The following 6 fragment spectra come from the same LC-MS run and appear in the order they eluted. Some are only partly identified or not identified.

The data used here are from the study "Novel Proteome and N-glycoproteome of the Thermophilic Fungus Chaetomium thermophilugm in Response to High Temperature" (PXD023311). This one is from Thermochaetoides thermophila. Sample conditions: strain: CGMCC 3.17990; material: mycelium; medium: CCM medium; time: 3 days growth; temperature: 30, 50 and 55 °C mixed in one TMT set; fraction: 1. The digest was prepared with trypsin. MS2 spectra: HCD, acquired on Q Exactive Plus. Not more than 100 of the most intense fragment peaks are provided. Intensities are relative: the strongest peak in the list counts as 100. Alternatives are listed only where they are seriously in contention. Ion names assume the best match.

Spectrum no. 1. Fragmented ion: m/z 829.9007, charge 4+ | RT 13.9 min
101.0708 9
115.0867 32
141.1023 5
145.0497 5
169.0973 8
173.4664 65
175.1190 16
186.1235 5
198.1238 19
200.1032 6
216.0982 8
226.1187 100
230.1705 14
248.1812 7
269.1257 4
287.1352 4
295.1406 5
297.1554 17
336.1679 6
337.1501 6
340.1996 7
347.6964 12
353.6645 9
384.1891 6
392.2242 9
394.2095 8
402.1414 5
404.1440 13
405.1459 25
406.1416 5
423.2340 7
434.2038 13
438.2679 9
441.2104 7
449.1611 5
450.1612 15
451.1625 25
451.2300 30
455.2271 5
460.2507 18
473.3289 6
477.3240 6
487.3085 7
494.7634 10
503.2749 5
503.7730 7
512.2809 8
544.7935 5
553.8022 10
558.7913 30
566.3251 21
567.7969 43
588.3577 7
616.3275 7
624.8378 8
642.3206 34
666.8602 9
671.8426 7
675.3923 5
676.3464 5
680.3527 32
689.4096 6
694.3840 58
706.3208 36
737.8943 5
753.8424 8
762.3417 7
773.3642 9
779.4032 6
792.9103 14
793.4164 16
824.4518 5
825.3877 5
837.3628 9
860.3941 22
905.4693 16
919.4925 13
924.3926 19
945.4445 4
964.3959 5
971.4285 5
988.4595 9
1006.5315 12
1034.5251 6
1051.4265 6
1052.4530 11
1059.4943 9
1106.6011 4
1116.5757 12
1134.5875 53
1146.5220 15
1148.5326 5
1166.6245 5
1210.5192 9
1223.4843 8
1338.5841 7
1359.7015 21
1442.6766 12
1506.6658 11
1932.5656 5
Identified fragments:
m/z 226.1187: QP internal
m/z 694.3840: b_4
m/z 1134.5875: b_8
m/z 567.7969: b_8^2+
m/z 706.3208: y_6
m/z 642.3206: y_6-CH4SO
m/z 680.3527: b_10^2+
m/z 558.7913: b_8-H2O^2+
m/z 451.2300: QPQP internal
m/z 860.3941: y_8-CH4SO
m/z 1359.7015: b_10
m/z 566.3251: b_3
m/z 198.1238: QP-CO internal
m/z 924.3926: y_8
m/z 460.2507: b_6^2+
m/z 297.1554: QPA internal
m/z 175.1190: y_1
m/z 793.4164: b_12^2+ isotope
m/z 905.4693: b_14^2+
m/z 1146.5220: y_21-H2O^2+
m/z 230.1705: cleaved tag
m/z 792.9103: b_12^2+
m/z 919.4925: b_6
m/z 1006.5315: b_7
m/z 347.6964: b_4^2+
m/z 1442.6766: y_14-CH4SO
m/z 1116.5757: b_8-H2O
m/z 1506.6658: y_14
m/z 1052.4530: y_9
m/z 494.7634: b_7-H2O^2+
m/z 101.0708: imm(Q)
m/z 988.4595: y_9-CH4SO
m/z 438.2679: b_2
m/z 773.3642: y_7-CH4SO
m/z 1210.5192: y_11
m/z 353.6645: y_6^2+
m/z 837.3628: y_7
m/z 1059.4943: y_10-CH4SO
m/z 753.8424: y_14^2+
m/z 169.0973: PA internal
m/z 216.0982: QS internal
m/z 394.2095: PQPA internal
m/z 441.2104: QPQS internal
m/z 503.7730: b_7^2+
m/z 1338.5841: y_12
m/z 671.8426: b_10-NH3^2+
m/z 616.3275: b_9^2+
m/z 384.1891: PAQS internal
m/z 200.1032: AQ internal
m/z 141.1023: PA-CO internal
m/z 676.3464: PQPQPQ internal
m/z 455.2271: PAQSA internal
m/z 825.3877: parent-NH3^4+
m/z 1106.6011: a_8
m/z 269.1257: AQS-H2O internal
m/z 287.1352: AQS internal
Putative peptide: [TMT6plex]-AHQQPQSQPQPQPQPAQSAQSMPTM[Oxidation]ADR at M+1, probability 98%

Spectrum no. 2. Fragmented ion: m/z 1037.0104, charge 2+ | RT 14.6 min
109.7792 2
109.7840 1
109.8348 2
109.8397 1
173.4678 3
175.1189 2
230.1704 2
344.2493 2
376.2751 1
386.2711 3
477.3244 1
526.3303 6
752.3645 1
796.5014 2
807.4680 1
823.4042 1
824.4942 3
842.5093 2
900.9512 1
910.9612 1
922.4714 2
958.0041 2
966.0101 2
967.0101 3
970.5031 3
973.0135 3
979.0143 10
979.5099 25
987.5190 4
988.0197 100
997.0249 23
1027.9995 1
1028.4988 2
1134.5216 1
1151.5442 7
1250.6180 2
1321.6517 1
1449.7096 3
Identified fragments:
m/z 988.0197: parent-H3PO4^2+
m/z 1151.5442: y_10
m/z 526.3303: b_3-H3PO4
m/z 386.2711: b_1
m/z 824.4942: b_7-H3PO4
m/z 1449.7096: y_14
m/z 175.1189: y_1
m/z 230.1704: cleaved tag
m/z 922.4714: b_7
m/z 1028.4988: parent-NH3^2+
m/z 1250.6180: y_11
m/z 1134.5216: y_10-NH3
m/z 1321.6517: y_12
m/z 823.4042: b_6
m/z 1027.9995: parent-H2O^2+
m/z 752.3645: b_5
Putative peptide: [TMT6plex]-RAS[Phospho]GAAVPATQYSSNQR, probability 90%

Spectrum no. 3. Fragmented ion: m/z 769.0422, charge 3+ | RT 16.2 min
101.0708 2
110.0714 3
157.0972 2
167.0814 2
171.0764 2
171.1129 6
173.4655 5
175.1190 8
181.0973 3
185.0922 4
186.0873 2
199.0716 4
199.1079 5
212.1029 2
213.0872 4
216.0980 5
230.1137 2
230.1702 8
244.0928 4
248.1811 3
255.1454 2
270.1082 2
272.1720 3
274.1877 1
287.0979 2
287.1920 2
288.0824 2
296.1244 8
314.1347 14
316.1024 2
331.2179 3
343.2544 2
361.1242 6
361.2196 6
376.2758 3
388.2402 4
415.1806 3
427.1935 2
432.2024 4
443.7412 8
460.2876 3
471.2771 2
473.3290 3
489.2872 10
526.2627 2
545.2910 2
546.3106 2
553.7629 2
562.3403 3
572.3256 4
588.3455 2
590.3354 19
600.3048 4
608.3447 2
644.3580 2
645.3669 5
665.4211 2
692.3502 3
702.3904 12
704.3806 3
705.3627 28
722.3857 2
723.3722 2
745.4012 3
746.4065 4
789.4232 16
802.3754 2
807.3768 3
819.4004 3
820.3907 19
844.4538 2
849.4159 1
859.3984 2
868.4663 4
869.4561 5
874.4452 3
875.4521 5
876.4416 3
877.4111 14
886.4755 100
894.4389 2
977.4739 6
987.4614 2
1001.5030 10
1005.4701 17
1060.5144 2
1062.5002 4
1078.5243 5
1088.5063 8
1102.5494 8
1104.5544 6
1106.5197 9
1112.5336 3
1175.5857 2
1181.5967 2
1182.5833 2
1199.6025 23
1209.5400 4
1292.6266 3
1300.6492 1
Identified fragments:
m/z 886.4755: y_9
m/z 705.3627: b_5
m/z 1199.6025: y_12
m/z 590.3354: b_4
m/z 820.3907: b_6
m/z 1005.4701: b_8
m/z 789.4232: y_8
m/z 877.4111: b_7
m/z 314.1347: PTD internal
m/z 702.3904: y_7
m/z 489.2872: b_3
m/z 1001.5030: y_10
m/z 1106.5197: b_9
m/z 296.1244: PTD-H2O internal
m/z 443.7412: y_9^2+
m/z 175.1190: y_1
m/z 230.1702: cleaved tag
m/z 1088.5063: b_9-H2O
m/z 1102.5494: y_11
m/z 171.1129: TP-CO internal
m/z 977.4739: a_8
m/z 361.2196: y_3
m/z 1078.5243: a_9
m/z 645.3669: y_6
m/z 869.4561: y_9-NH3
m/z 199.1079: TP internal
m/z 572.3256: b_4-H2O
m/z 185.0922: PS internal
m/z 600.3048: y_12^2+
m/z 213.0872: DP internal
m/z 868.4663: y_9-H2O
m/z 388.2402: b_2
m/z 181.0973: TP-H2O internal
m/z 460.2876: y_4
m/z 415.1806: TPTD internal
m/z 562.3403: a_4
m/z 287.1920: b_1
m/z 1181.5967: y_12-H2O
m/z 987.4614: b_8-H2O
m/z 427.1935: PSGGQ internal
m/z 212.1029: QT-H2O internal
m/z 1182.5833: y_12-NH3
m/z 288.0824: N[Deamidated]N[Deamidated]G internal
m/z 471.2771: b_3-H2O
m/z 230.1137: QT internal
m/z 802.3754: b_6-H2O
m/z 526.2627: PSGGQV internal
m/z 859.3984: b_7-H2O
m/z 157.0972: PS-CO internal
m/z 588.3455: y_5
m/z 101.0708: imm(Q)
m/z 167.0814: PS-H2O internal
m/z 186.0873: GQ internal
m/z 1300.6492: y_13
m/z 849.4159: a_7
m/z 274.1877: y_2
Putative peptide: [TMT6plex]-GTTTN[Deamidated]N[Deamidated]GQTPTDPSGGQVSVR, probability 98%

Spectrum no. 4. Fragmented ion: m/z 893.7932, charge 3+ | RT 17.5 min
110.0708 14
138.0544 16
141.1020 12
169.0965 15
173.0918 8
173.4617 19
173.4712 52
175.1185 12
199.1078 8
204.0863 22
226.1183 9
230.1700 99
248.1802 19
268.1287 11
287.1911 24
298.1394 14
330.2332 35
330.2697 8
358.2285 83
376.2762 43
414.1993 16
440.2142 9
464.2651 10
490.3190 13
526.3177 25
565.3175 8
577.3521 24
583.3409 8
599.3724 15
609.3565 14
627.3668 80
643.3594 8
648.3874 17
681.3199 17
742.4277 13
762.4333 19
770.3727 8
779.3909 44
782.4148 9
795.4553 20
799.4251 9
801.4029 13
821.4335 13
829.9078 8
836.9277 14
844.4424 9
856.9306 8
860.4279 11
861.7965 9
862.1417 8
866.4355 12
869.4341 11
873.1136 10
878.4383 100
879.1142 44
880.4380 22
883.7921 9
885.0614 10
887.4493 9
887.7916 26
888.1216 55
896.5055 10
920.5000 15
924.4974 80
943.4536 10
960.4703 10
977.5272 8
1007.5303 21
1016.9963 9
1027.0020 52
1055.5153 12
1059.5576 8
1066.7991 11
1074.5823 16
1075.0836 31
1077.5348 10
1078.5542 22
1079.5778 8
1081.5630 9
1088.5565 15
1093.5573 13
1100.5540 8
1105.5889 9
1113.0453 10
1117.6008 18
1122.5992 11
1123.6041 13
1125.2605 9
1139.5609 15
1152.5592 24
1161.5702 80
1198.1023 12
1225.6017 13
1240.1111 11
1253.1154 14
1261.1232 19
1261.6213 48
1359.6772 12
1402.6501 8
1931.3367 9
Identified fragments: no ion series assigned
Putative peptide: unidentified

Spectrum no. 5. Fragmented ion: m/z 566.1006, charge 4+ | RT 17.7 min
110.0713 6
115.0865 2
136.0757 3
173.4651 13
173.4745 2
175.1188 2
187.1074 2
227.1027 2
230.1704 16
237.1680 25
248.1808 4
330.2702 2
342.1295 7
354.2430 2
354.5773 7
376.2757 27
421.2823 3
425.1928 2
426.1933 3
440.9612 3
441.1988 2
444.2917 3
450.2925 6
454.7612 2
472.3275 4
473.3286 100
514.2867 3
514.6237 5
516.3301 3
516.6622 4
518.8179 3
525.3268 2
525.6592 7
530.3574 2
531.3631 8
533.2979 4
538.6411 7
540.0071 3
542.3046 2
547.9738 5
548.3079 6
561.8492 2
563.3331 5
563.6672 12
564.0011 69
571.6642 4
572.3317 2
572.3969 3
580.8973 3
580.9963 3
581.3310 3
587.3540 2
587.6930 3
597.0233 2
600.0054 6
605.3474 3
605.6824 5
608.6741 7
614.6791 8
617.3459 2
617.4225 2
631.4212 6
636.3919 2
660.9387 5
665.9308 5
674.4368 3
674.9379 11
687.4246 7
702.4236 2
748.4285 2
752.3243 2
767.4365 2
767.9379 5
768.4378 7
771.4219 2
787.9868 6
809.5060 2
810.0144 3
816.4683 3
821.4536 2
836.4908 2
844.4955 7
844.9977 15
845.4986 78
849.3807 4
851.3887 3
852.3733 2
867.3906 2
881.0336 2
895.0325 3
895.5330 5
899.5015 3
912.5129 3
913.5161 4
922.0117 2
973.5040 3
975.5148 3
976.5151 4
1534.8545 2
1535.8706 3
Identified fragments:
m/z 473.3286: y_2
m/z 845.4986: b_9^2+ 2nd isotope
m/z 564.0011: b_9^3+ 2nd isotope
m/z 376.2757: y_1
m/z 237.1680: y_2^2+
m/z 230.1704: cleaved tag
m/z 844.9977: b_9^2+ isotope
m/z 563.6672: b_9^3+ isotope
m/z 342.1295: PED internal
m/z 844.4955: b_9^2+
m/z 687.4246: y_4
m/z 563.3331: b_9^3+
m/z 913.5161: y_6
m/z 572.3969: y_3
m/z 816.4683: y_5
m/z 530.3574: b_3^2+
m/z 441.1988: PEDV internal
Putative peptide: [TMT6plex]-K[TMT6plex]K[TMT6plex]N[Deamidated]VTSPEDVPK[TMT6plex] at M+2, probability 90%

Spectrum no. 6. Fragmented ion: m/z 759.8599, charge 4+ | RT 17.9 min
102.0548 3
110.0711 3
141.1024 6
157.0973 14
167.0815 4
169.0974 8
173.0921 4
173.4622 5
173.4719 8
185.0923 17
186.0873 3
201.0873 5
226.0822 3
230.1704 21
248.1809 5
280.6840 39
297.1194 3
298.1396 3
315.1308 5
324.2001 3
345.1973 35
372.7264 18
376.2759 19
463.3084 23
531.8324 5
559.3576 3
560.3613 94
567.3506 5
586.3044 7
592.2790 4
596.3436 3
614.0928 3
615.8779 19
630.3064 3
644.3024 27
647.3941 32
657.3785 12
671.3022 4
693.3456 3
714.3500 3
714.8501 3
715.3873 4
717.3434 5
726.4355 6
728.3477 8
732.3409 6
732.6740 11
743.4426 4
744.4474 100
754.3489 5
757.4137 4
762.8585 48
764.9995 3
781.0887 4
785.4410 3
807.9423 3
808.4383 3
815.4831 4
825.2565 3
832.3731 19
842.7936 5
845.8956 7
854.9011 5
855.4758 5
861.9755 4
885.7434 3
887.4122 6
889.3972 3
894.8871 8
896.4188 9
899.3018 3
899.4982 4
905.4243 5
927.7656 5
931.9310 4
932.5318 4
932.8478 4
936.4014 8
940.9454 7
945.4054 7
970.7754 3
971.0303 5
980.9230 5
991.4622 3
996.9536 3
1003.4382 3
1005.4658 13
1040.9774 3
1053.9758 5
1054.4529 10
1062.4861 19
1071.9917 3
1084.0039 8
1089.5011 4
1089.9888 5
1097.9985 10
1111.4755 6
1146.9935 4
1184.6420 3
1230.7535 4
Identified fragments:
m/z 744.4474: y_5
m/z 560.3613: y_3
m/z 762.8585: b_13-H3PO4^2+
m/z 280.6840: y_3^2+
m/z 345.1973: b_1
m/z 647.3941: y_4
m/z 644.3024: b_10^2+
m/z 463.3084: y_2
m/z 230.1704: cleaved tag
m/z 1062.4861: b_19-H3PO4^2+
m/z 376.2759: y_1
m/z 832.3731: b_6
m/z 372.7264: y_5^2+
m/z 185.0923: PS internal
m/z 157.0973: PS-CO internal
m/z 1005.4658: b_18-H3PO4^2+
m/z 1097.9985: b_20-H3PO4^2+
m/z 1054.4529: b_18^2+
m/z 894.8871: b_15-H2O^2+
m/z 728.3477: b_12^2+
m/z 169.0974: PA internal
m/z 586.3044: b_4
m/z 940.9454: b_17-H3PO4^2+
m/z 945.4054: b_16-H2O^2+
m/z 141.1024: PA-CO internal
m/z 1111.4755: b_19^2+
m/z 726.4355: y_5-H2O
m/z 201.0873: AE internal
m/z 315.1308: AEN internal
m/z 905.4243: b_16-H3PO4^2+
m/z 717.3434: b_5
m/z 854.9011: b_15-H3PO4^2+
m/z 980.9230: b_17-H2O^2+
m/z 1146.9935: b_20^2+
m/z 173.0921: TA internal
m/z 815.4831: y_6
m/z 167.0815: PS-H2O internal
m/z 324.2001: y_4^2+
m/z 889.3972: b_7
m/z 102.0548: imm(E)
m/z 186.0873: NA internal
m/z 297.1194: AEN-H2O internal
m/z 1003.4382: b_8
Putative peptide: [TMT6plex]-DPSGMDGNQRPAS[Phospho]PSTAENAPSPSK[TMT6plex], probability 98%